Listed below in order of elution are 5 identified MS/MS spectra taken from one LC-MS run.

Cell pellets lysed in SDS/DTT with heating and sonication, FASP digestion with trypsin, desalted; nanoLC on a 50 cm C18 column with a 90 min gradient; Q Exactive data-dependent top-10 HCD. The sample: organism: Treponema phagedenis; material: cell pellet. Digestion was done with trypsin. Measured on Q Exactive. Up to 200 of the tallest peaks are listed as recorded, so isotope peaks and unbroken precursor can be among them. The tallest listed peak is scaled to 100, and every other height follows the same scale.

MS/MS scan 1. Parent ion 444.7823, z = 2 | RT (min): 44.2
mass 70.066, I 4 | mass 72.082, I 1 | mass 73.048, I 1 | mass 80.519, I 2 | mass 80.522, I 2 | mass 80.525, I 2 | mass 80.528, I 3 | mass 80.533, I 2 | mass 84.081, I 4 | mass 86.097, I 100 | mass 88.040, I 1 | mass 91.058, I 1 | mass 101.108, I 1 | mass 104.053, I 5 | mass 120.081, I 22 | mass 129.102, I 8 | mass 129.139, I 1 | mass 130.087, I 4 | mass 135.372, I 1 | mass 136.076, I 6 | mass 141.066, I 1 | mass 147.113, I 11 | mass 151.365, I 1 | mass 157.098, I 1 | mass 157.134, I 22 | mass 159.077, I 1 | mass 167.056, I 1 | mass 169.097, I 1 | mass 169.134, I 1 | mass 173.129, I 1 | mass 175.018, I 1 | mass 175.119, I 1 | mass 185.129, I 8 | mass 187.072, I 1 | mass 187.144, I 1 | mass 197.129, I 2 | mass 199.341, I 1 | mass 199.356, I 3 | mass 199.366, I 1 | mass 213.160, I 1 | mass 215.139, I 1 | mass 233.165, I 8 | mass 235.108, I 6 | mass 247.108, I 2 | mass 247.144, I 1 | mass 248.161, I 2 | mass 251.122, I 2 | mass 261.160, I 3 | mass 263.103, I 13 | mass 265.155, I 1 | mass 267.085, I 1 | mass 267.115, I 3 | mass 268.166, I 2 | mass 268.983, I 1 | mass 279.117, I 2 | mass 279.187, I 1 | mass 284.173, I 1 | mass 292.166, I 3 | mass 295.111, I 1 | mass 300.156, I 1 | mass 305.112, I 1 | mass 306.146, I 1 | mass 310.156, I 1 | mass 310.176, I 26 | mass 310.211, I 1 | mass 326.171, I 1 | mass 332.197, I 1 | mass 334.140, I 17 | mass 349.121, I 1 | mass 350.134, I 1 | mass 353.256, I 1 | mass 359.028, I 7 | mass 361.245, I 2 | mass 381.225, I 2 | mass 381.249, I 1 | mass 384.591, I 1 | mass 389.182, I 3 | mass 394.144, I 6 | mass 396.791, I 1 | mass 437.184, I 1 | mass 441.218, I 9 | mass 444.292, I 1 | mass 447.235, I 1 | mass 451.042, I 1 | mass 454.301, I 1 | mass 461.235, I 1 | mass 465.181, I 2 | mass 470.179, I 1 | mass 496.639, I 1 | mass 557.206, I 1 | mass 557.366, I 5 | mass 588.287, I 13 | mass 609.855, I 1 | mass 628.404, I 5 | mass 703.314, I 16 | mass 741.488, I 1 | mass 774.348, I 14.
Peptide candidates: {"FLAPVITK": "99%"}
Fragment annotation:
mz,ion
147.113,y1
248.161,y2
361.245,y3
557.366,y5
279.187,y5²⁺
628.404,y6
741.488,y7
261.160,b2
332.197,b3
129.102,y1-H2O
130.087,y1-NH3
233.165,a2
169.097,int AP
169.134,int PV-CO
187.144,int IT-CO
197.129,int PV
213.160,int VI
215.139,int IT
268.166,int APV
310.211,int PVI
381.249,int LAPV
70.066,imm(P)
72.082,imm(V)
84.081,imm(K-NH3)
86.097,imm(L/I)
101.108,imm(K)
120.081,imm(F)
Apparently also in the isolation window: LADFMYK [z=2] - b2 185.129, b3 300.156, y2 310.176, y3 441.218, y4 588.287, y5 703.314, y6 774.348

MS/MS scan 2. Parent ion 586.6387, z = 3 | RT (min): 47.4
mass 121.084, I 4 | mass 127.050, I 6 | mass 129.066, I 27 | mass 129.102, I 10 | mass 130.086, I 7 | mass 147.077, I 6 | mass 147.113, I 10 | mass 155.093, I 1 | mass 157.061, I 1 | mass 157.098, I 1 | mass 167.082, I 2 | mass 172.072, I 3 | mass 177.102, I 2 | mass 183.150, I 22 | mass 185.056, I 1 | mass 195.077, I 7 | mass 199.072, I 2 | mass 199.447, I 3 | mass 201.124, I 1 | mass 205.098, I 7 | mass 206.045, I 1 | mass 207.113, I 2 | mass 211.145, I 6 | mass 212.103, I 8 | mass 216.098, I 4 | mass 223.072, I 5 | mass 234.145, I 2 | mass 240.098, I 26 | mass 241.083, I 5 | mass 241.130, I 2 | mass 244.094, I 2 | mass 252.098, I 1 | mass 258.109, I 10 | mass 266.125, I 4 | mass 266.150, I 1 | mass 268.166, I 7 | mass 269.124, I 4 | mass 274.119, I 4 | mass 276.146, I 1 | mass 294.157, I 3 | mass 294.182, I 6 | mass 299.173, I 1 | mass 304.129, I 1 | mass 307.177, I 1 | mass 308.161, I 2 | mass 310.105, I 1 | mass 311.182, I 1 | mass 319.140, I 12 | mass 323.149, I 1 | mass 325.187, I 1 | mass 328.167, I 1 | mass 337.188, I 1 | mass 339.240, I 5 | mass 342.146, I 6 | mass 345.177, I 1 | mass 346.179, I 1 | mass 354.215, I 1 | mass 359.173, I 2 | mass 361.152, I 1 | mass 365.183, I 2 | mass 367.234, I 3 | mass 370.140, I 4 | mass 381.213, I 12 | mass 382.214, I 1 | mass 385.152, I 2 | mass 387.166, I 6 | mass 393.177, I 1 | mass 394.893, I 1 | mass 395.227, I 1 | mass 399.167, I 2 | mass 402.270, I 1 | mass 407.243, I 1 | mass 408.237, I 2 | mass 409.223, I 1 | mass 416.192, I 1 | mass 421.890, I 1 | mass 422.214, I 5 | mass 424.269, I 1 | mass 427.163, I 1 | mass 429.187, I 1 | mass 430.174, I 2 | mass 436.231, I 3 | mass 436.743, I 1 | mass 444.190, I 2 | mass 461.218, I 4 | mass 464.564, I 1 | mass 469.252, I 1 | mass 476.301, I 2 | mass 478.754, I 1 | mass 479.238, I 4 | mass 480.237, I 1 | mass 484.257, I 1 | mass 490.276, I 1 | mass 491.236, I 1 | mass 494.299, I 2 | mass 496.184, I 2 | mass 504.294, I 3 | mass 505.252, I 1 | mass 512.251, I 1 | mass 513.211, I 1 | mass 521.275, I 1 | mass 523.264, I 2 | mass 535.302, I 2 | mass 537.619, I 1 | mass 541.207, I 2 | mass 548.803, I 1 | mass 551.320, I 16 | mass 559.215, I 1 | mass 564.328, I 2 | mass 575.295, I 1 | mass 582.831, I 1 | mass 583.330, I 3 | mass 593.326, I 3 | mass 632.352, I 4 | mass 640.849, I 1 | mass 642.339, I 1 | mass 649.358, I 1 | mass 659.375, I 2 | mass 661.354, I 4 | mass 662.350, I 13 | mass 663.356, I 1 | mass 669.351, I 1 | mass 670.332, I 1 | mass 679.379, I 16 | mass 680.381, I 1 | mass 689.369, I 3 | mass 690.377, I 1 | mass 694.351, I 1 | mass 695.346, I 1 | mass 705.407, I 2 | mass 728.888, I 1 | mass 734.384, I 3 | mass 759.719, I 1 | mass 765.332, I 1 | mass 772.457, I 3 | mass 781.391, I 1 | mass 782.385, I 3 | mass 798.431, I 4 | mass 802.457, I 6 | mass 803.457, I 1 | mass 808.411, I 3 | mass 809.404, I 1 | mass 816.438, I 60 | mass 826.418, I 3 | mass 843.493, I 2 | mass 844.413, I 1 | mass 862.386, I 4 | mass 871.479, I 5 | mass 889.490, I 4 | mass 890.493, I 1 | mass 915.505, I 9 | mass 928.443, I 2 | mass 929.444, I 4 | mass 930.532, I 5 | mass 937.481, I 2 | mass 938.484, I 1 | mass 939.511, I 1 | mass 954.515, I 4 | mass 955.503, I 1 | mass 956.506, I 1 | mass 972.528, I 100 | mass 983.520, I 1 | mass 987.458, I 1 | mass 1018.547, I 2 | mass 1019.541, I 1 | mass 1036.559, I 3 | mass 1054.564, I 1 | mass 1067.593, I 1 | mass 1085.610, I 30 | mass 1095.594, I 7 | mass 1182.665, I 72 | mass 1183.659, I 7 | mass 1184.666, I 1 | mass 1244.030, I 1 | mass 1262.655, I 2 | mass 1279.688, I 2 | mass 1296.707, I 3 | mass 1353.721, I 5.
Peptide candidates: {"EQFGNPIGVHQGISFK": "99%"}
Fragment annotation:
mz,ion
147.113,y1
294.182,y2
381.213,y3
494.299,y4
551.320,y5
679.379,y6
816.438,y7
915.505,y8
972.528,y9
1085.610,y10
1182.665,y11
1296.707,y12
1353.721,y13
258.109,b2
129.102,y1-H2O
130.086,y1-NH3
662.350,y6-NH3
798.431,y7-H2O
954.515,y9-H2O
955.503,y9-NH3
1067.593,y10-H2O
582.831,y11-H2O²⁺
1279.688,y12-NH3
240.098,b2-H2O
241.083,b2-NH3
387.166,b3-H2O
444.190,b4-H2O
559.215,b5-NH3
157.098,int GV
172.072,int GN
177.102,int FG-CO
183.150,int PI-CO
201.124,int IS
205.098,int FG
211.145,int PI
212.103,int NP
266.125,int HQ
268.166,int PIG
269.124,int GNP
294.157,int GVH
299.173,int QGI
319.140,int FGN
323.149,int HQG
325.187,int NPI
367.234,int PIGV
407.243,int IGVH
416.192,int FGNP
422.214,int GVHQ
436.231,int HQGI
504.294,int PIGVH
632.352,int PIGVHQ
382.214,y3+i
663.356,y6-NH3+i
680.381,y6+i
956.506,y9-NH3+i
1183.659,y11+i
1184.666,y11+2i

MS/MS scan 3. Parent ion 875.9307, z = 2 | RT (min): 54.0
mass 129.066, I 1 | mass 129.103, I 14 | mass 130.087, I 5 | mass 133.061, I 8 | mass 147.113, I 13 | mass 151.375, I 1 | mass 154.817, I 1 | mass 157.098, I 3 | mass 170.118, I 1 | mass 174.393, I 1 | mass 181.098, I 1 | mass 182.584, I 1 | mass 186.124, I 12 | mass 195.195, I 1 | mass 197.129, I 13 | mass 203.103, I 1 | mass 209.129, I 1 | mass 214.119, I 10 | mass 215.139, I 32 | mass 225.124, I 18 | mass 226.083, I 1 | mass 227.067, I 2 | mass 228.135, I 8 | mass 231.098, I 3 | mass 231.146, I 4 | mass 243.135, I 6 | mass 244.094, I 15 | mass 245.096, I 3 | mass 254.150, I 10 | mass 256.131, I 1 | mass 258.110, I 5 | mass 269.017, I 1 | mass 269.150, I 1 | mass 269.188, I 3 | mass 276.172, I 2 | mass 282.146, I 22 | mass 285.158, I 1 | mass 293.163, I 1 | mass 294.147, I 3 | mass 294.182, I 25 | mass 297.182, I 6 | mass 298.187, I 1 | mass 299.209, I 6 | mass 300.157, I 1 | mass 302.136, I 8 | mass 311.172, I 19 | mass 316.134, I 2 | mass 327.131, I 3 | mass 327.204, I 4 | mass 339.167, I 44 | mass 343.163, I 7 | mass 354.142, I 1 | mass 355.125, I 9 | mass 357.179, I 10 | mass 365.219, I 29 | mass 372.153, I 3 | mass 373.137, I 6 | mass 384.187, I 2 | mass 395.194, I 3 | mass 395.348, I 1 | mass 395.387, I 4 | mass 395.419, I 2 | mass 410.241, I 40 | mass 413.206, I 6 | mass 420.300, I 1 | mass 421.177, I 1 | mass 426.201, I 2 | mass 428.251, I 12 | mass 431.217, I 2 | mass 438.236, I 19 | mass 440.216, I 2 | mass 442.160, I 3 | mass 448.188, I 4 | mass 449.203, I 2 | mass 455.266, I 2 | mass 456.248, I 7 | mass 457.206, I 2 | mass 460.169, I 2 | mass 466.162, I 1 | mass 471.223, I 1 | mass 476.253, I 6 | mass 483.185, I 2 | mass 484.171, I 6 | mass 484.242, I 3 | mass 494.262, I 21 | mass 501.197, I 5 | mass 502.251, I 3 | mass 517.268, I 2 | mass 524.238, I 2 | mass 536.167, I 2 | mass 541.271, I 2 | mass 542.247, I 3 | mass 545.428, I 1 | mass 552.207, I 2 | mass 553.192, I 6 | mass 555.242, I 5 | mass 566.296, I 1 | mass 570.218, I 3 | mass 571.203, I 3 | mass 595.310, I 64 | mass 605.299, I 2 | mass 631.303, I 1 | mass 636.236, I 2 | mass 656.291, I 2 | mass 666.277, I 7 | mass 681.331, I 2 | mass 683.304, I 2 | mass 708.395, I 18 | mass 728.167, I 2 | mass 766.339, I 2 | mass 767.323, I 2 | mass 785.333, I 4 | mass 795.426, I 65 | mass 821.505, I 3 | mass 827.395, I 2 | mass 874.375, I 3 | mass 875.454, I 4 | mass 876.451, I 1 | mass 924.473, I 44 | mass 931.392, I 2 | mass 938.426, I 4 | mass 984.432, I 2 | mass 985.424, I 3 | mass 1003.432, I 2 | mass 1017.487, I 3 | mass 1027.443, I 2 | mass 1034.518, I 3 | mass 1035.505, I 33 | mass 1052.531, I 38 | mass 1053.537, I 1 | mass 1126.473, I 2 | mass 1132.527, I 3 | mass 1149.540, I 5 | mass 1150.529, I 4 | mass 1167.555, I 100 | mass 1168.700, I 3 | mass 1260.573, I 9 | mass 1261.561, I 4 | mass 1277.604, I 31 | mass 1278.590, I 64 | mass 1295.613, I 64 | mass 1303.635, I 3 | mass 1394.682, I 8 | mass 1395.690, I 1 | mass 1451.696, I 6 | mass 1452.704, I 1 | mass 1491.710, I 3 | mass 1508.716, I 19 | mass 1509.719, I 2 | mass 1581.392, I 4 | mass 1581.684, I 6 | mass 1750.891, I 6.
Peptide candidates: {"ELGGVQDQESITEAFK": "99%"}
Fragment annotation:
mz,ion
147.113,y1
294.182,y2
365.219,y3
494.262,y4
595.310,y5
708.395,y6
795.426,y7
924.473,y8
1052.531,y9
1167.555,y10
1295.613,y11
1394.682,y12
1451.696,y13
1508.716,y14
243.135,b2
300.157,b3
357.179,b4
456.248,b5
827.395,b8
129.103,y1-H2O
130.087,y1-NH3
276.172,y2-H2O
476.253,y4-H2O
1034.518,y9-H2O
1035.505,y9-NH3
1149.540,y10-H2O
1150.529,y10-NH3
1277.604,y11-H2O
1278.590,y11-NH3
1491.710,y14-NH3
225.124,b2-H2O
282.146,b3-H2O
339.167,b4-H2O
438.236,b5-H2O
566.296,b6-H2O
938.426,b9-H2O
215.139,a2
428.251,a5
157.098,int GV
203.103,int TE-CO
214.119,int GGV
228.135,int VQ
231.098,int TE
244.094,int QD
258.110,int QE
285.158,int GVQ
302.136,int TEA
327.204,int LGGV
343.163,int VQD
355.125,int DQE-H2O
372.153,int QDQ
373.137,int DQE
431.217,int ESIT
449.203,int TEAF
460.169,int DQES
471.223,int VQDQ
501.197,int QDQE
245.096,int QD+i
1053.537,y9+i
1395.690,y12+i
1452.704,y13+i
1509.719,y14+i

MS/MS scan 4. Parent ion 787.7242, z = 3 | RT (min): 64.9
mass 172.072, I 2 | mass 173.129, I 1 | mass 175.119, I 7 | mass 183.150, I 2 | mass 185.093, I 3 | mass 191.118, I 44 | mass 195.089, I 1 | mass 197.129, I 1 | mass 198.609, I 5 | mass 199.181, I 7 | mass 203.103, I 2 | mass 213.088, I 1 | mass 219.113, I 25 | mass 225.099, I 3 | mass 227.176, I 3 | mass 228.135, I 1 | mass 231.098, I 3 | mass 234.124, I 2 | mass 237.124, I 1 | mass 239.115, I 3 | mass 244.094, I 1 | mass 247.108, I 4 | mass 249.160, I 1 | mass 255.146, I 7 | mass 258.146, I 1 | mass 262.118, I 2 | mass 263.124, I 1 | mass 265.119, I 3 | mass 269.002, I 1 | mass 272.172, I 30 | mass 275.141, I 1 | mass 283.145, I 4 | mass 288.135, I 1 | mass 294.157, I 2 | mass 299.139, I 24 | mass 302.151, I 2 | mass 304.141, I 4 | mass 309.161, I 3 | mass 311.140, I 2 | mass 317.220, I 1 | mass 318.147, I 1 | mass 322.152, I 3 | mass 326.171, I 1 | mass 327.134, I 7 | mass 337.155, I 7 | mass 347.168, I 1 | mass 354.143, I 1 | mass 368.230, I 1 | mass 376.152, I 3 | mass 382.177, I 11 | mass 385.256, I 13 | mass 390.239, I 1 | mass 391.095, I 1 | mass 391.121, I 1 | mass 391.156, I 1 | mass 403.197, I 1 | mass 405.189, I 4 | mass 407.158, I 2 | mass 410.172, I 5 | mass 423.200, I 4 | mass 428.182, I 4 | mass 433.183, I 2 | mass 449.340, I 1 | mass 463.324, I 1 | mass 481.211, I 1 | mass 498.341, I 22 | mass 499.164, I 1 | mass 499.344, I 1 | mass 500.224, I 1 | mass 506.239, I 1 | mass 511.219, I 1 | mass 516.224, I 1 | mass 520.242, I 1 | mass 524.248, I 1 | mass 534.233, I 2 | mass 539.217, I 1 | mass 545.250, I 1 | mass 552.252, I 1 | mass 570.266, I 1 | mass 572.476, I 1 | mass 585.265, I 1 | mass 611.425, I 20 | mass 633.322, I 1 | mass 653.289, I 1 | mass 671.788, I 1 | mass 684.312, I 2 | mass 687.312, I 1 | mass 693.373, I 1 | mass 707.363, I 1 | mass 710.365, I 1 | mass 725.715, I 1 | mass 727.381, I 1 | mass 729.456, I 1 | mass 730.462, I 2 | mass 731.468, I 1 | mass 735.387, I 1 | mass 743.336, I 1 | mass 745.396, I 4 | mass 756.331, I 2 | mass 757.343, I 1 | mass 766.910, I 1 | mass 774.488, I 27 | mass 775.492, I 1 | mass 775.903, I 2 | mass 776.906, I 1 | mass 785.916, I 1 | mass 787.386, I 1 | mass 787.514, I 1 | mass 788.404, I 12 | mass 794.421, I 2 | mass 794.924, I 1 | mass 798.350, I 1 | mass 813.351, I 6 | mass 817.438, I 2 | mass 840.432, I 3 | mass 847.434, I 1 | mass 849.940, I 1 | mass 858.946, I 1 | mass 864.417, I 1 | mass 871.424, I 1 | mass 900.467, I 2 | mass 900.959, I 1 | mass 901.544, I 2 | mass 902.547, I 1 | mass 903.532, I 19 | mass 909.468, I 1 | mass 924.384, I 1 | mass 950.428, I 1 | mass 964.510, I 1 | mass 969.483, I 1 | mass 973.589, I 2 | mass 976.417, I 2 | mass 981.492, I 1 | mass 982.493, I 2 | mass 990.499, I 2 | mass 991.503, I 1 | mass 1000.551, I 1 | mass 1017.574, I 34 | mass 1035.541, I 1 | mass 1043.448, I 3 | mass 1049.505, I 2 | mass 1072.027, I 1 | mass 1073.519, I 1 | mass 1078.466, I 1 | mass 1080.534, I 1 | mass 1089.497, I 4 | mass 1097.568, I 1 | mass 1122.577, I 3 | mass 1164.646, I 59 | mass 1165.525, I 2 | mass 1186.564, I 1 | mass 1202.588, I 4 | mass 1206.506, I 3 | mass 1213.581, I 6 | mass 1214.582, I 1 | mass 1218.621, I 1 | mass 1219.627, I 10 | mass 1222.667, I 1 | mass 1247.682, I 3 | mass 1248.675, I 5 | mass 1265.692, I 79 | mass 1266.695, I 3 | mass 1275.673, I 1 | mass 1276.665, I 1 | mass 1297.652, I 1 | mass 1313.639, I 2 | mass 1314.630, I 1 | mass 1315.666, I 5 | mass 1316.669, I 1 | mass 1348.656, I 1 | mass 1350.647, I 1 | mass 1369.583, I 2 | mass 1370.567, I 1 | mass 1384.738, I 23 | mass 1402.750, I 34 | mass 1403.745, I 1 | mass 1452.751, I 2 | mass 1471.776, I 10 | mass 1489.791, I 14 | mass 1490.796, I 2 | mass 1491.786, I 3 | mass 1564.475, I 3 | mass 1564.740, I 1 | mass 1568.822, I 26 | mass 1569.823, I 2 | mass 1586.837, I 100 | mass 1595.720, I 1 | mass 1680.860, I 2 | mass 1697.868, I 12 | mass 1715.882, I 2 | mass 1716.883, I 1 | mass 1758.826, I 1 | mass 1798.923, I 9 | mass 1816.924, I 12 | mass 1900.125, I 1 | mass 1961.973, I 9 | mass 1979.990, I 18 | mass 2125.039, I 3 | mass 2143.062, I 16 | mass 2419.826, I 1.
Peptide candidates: {"AFYYTEPSHTFNEYLLIPR": "99%"}
Fragment annotation:
mz,ion
175.119,y1
272.172,y2
385.256,y3
498.341,y4
611.425,y5
774.488,y6
903.532,y7
1017.574,y8
1164.646,y9
1265.692,y10
1402.750,y11
1489.791,y12
745.396,y12²⁺
1586.837,y13
1715.882,y14
1816.924,y15
1979.990,y16
990.499,y16²⁺
2143.062,y17
1072.027,y17²⁺
219.113,b2
382.177,b3
255.146,y2-NH3
368.230,y3-NH3
1000.551,y8-NH3
1247.682,y10-H2O
1248.675,y10-NH3
1384.738,y11-H2O
1471.776,y12-H2O
1568.822,y13-H2O
1697.868,y14-H2O
1798.923,y15-H2O
1961.973,y16-H2O
981.492,y16-H2O²⁺
2125.039,y17-H2O
1078.466,b9-H2O
191.118,a2
185.093,int PS
199.181,int LL-CO
203.103,int TE-CO
213.088,int TE-H2O
225.099,int SH
227.176,int LL
231.098,int TE
234.124,int FN-CO
237.124,int YT-CO
239.115,int HT
244.094,int NE
247.108,int YT-H2O
262.118,int FN
265.119,int YT
283.145,int FY-CO
299.139,int YY-CO
304.141,int PSH-H2O
311.140,int FY
322.152,int PSH
327.134,int YY
390.239,int YLL
407.158,int NEY
410.172,int YYT-H2O
423.200,int PSHT
428.182,int YYT
500.224,int HTFN
520.242,int NEYL
570.266,int PSHTF
684.312,int PSHTFN
263.124,int FN+i
499.344,y4+i
775.492,y6+i
1266.695,y10+i
1403.745,y11+i
1490.796,y12+i
1569.823,y13-H2O+i
1716.883,y14+i

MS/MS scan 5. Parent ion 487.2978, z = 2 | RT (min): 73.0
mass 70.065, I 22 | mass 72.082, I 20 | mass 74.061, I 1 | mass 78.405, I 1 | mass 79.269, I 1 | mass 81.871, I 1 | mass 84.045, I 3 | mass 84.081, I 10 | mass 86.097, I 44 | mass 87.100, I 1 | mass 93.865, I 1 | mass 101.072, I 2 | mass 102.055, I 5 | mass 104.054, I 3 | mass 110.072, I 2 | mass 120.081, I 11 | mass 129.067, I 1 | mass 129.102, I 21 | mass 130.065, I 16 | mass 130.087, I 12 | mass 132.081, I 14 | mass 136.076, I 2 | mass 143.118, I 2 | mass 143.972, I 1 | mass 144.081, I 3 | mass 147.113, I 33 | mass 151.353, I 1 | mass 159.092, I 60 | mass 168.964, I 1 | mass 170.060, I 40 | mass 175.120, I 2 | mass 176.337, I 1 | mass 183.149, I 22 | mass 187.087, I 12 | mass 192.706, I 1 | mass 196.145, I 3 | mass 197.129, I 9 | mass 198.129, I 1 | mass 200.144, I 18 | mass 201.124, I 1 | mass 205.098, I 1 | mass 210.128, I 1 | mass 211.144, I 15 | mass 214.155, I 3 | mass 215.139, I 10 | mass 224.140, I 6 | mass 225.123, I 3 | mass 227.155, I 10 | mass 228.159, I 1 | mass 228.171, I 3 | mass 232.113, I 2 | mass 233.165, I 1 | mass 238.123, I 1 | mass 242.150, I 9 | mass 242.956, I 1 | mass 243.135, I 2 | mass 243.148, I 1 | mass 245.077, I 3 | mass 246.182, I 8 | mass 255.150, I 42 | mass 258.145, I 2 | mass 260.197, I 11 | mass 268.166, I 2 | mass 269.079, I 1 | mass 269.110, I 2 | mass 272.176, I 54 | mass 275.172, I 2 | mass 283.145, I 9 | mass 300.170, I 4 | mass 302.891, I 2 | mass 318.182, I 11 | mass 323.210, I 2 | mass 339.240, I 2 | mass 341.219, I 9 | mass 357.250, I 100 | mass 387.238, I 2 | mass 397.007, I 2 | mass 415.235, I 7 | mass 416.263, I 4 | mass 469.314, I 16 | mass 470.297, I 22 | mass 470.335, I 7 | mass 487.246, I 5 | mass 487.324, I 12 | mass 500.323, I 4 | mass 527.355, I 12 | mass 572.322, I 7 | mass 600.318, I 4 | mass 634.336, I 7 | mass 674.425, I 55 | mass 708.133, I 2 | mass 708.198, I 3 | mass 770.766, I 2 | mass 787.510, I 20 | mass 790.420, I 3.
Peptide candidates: {"WLFGLPLK": "99%"}
Fragment annotation:
mz,ion
147.113,y1
260.197,y2
357.250,y3
470.335,y4
527.355,y5
674.425,y6
787.510,y7
300.170,b2
129.102,y1-H2O
130.087,y1-NH3
339.240,y3-H2O
227.155,y4-NH3²⁺
272.176,a2
183.149,int LP-CO
205.098,int FG
211.144,int LP
268.166,int GLP
318.182,int LFG
415.235,int FGLP
70.065,imm(P)
84.081,imm(K-NH3)
86.097,imm(L/I)
120.081,imm(F)
159.092,imm(W)
87.100,imm(L/I)+i